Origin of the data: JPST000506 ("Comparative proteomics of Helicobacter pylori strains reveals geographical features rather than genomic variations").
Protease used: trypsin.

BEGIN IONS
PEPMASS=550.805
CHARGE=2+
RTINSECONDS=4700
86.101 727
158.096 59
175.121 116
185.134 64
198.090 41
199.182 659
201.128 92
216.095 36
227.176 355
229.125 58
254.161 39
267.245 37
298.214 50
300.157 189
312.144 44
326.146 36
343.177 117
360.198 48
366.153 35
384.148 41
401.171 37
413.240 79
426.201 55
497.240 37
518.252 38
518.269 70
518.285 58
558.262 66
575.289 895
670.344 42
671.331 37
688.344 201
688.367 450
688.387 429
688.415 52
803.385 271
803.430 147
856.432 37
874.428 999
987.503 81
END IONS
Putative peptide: LLADIGGTNAR
Certainty: 0.99
Alternative assignments: n/a
Modified residues: none | Molecular formula: C46H81N15O16 | Theoretical neutral mass: 1099.5986 Da | Share of listed intensity explained: 62% | Precursor neutral mass: 1099.595 Da | Residues whose order the peaks leave open: G7-T8, N9-A10
Ion assignments: 175.121 (y1+); 199.182 (a2+); 227.176 (b2+); 229.125 (y2-NH3+); 298.214 (b3+); 300.157 (int. LAD); 343.177 (y3-NH3+); 360.198 (y3+); 413.240 (b4+); 518.269 (y5+); 558.262 (y6-NH3+); 575.289 (y6+); 688.367 (y7+); 856.432 (y9-H2O+); 874.428 (y9+); 987.503 (y10+)